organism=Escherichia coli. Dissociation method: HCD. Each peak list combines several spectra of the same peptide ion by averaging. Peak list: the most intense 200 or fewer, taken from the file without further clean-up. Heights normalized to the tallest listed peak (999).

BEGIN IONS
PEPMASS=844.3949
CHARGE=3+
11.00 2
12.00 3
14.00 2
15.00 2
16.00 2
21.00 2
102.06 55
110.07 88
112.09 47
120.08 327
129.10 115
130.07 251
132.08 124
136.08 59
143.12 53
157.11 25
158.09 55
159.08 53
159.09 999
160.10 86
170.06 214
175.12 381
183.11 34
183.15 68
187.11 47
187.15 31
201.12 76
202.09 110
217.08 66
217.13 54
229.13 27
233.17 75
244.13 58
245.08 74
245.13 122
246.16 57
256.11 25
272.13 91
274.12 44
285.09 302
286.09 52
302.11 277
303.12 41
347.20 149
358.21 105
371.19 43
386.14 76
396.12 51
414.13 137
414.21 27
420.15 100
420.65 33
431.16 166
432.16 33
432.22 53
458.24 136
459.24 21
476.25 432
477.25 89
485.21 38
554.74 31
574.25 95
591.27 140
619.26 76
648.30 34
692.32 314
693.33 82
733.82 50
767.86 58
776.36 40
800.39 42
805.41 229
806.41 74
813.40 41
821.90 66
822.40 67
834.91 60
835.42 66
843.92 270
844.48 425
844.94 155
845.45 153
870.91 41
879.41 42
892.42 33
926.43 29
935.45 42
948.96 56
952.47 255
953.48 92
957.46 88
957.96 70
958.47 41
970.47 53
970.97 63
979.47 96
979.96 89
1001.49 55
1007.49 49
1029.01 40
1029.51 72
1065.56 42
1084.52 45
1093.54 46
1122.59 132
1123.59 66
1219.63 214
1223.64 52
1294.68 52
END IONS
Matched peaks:
175.12 → y1
246.16 → y2
347.20 → y3
476.25 → y4
591.27 → y5
692.32 → y6
805.41 → y7
952.47 → y8
1065.56 → y9
1122.59 → y10
1223.64 → y11
1294.68 → y12
1001.49 → y19^2
302.11 → b2
431.16 → b3
157.11 → y1-H2O
158.09 → y1-NH3
229.13 → y2-NH3
458.24 → y4-H2O
574.25 → y5-NH3
935.45 → y8-NH3
274.12 → a2
159.08 → internal-TG
217.08 → internal-TD
245.08 → internal-DE
272.13 → internal-AEA
371.19 → internal-VAEA
102.06 → Imm-E
112.09 → Imm-R-NH3
120.08 → Imm-F
159.09 → Imm-W
160.10 → Imm-W M+1
303.12 → b2 M+1
432.16 → b3 M+1
459.24 → y4-H2O M+1
477.25 → y4 M+1
693.33 → y6 M+1
806.41 → y7 M+1
953.48 → y8 M+1
1123.59 → y10 M+1
Suggested sequence: WDEVGVDVVAEATGLFLTDETAR plus a potassium ion in place of a proton (+37.956 Da), site not determined, 99%
From protein: Glyceraldehyde-3-phosphate dehydrogenase A (gapA, P0A9B2); Position in protein: 85-107; Organism: Escherichia coli